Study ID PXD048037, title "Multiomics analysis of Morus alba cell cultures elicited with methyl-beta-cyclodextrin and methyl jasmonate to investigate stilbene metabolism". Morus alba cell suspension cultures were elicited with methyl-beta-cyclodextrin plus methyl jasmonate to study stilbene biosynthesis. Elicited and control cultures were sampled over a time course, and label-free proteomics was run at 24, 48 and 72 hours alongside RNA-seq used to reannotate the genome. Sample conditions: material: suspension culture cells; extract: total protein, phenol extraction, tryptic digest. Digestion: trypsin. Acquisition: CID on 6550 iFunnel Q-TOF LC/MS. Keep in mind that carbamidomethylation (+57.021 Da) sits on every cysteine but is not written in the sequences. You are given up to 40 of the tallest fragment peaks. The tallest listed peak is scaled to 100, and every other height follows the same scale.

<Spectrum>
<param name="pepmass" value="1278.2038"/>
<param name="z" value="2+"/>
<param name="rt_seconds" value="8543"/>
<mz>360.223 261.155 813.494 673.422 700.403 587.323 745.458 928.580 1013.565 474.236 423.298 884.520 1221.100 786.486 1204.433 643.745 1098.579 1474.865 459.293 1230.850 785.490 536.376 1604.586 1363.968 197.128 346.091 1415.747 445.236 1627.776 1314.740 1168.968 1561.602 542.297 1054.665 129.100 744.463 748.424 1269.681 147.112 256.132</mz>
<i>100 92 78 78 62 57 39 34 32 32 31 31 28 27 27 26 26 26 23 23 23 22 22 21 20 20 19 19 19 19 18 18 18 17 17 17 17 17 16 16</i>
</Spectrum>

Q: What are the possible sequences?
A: GGYPVLIIAEDIEQEALATLVVNK (prob. 0.99)

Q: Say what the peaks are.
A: 147.112 y1, 197.128 int. PV, 261.155 y2, 360.223 y3, 423.298 int. PVLI, 459.293 y4, 474.236 b5, 536.376 int. PVLII, 587.323 b6, 673.422 y6, 700.403 b7, 744.463 y7, 785.490 a8, 813.494 b8, 884.520 b9, 928.580 y9, 1013.565 b10, 1269.681 prec-NH3^2+, 1314.740 y12

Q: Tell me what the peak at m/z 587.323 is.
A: The peak at m/z 587.323 is assigned to b6, which represents the first 6 residues (GGYPVL), charge 1+.